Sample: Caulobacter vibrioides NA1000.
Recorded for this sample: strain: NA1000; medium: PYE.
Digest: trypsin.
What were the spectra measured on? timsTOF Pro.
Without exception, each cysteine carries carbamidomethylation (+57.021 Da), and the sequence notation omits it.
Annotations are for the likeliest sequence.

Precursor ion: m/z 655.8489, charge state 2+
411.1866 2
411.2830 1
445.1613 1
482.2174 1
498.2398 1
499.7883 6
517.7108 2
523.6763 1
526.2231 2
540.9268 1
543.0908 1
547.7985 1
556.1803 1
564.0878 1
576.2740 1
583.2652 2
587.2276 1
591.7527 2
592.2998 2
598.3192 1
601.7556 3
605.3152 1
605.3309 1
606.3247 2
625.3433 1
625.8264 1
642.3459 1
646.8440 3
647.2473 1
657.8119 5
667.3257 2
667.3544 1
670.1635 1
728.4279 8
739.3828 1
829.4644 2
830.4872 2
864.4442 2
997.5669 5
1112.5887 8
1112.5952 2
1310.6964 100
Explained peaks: none made
Candidate sequences: unidentified
Precursor neutral mass: 1309.683 Da